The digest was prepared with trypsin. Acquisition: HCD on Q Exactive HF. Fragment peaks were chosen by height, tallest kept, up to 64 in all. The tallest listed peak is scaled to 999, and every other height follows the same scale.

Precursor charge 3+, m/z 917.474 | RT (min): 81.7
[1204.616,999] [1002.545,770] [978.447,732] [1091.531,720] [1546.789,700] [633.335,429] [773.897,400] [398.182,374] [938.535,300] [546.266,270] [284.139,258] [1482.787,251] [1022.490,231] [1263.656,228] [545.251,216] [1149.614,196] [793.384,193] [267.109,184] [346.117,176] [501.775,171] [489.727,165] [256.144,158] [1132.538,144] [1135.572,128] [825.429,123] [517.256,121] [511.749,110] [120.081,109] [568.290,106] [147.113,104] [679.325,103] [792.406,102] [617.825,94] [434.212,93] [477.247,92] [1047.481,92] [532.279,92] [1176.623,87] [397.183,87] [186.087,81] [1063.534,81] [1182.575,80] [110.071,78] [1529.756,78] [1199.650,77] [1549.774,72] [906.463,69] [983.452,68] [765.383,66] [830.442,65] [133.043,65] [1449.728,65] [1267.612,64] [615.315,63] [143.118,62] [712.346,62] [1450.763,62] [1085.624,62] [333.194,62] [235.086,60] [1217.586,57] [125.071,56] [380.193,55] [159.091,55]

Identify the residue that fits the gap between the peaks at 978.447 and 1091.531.
Spacing 113.084 -> leucine or isoleucine (L/I), residue mass 113.084.

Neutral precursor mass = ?
2749.400 Da, from (m/z − 1.00728) × 3.

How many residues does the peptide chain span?
Residue count: 23.

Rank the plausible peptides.
HEPIGVC[Carbamidomethyl]GQIIPWNFPLLM[Oxidation]QAWK
Conf.: near certain, 99%

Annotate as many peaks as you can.
y(1) at 147.113, y(2) at 333.194, y(5) at 679.325, y(6) at 792.406, y(8) at 1002.545, y(8)²⁺ at 501.775, y(9) at 1149.614, y(10) at 1263.656, y(11) at 1449.728, y(12) at 1546.789, y(12)²⁺ at 773.897, y(13)²⁺ at 830.442, b(2) at 267.109, b(4) at 477.247, b(6) at 633.335, b(7)²⁺ at 397.183, b(9) at 978.447, b(9)²⁺ at 489.727, b(10) at 1091.531, b(10)²⁺ at 546.266, b(11) at 1204.616, y(10)-CH4SO at 1199.650, y(12)-CH4SO at 1482.787, y(12)-NH3 at 1529.756, y(12)-NH3²⁺ at 765.383, a(10) at 1063.534, a(11) at 1176.623, internal GQ at 186.087, internal PW-CO at 256.144, internal PW at 284.139, internal C[Carbamidomethyl]GQ at 346.117, internal PWN at 398.182, internal PWNF at 545.251, H immonium at 110.071, F immonium at 120.081, C(cam) immonium at 133.043, W immonium at 159.091

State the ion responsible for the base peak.
The signal at m/z 1204.616 corresponds to b(11), namely the first 11 residues (HEPIGVCGQII), charge 1+.

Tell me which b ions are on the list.
b2, b4, b6, b7, b9, b10 and b11.

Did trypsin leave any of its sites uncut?
No missed sites.

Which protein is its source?
aldehyde dehydrogenase (NAD(+)) (LOC118302465, A0A8D3ED83), residues 179 to 201 (shared; other genes: 1).